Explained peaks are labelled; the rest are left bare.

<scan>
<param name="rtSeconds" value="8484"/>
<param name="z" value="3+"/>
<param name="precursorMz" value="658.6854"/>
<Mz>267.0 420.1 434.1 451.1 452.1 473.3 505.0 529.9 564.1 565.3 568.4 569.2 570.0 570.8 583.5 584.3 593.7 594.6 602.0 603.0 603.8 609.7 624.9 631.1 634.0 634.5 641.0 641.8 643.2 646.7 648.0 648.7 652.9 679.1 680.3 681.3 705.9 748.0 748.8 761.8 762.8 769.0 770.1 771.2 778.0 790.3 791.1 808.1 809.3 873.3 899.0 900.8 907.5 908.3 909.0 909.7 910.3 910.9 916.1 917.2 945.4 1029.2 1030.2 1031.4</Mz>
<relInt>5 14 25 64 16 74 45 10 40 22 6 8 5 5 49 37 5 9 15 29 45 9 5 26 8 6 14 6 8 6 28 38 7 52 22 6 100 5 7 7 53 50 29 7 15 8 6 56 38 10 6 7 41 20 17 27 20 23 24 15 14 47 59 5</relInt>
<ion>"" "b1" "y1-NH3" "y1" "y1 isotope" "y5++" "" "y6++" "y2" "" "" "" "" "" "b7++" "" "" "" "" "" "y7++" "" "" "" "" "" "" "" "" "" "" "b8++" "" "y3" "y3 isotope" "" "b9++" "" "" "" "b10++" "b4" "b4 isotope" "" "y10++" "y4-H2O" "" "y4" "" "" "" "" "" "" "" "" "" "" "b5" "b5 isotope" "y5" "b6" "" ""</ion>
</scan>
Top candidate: (+304.21)-DYADFLHEDLK(+304.21)
How sure: firm, 99%
Mods: a TMTpro tag on the N-terminus and a TMTpro tag on K11 | Theoretical neutral mass: 1973.0391 Da | Precursor error: -2.4 ppm | Cleavages seen: 8 of 10 | Measured neutral mass: 1973.034 Da | Order not fixed by the main ion series: Y2-D4

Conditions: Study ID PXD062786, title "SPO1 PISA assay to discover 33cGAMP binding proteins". The biological source of the sample is Bacillus phage SPO1. The digesting enzyme was trypsin. Which instrument and fragmentation? Orbitrap Eclipse and CID. Fragment tolerance: 0.5 m/z.